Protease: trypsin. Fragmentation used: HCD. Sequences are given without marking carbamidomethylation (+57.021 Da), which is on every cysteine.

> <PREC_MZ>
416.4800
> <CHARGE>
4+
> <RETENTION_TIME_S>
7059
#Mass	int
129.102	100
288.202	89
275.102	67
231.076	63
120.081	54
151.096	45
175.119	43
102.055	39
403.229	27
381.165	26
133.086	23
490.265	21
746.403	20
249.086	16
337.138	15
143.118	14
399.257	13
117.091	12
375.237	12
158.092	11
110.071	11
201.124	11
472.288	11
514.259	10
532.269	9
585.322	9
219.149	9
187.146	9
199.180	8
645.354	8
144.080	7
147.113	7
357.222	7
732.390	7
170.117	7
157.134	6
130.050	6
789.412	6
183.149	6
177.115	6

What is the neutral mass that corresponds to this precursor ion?
1661.891 Da, calculated as (m/z − 1.00728) × 4.

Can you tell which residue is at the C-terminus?
R (arginine).

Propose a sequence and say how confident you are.
KFVDEGIKTLEDLR (probable, 90%)

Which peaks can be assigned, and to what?
288.202 y2 | 120.081 immonium F | 175.119 y1 | 102.055 immonium E | 403.229 y3 | 490.265 b4 | 746.403 y6 | 375.237 b3 | 158.092 y1-NH3 | 514.259 y4-H2O | 532.269 y4 | 645.354 y5 | 789.412 b7

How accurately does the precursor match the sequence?
The calculated value is m/z 416.4820, and the resulting error is -4.8 ppm.

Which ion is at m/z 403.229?
You are looking at y3 at m/z 403.229, which corresponds to the last 3 residues (DLR), charge 1+.

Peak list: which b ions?
b3, b4 and b7.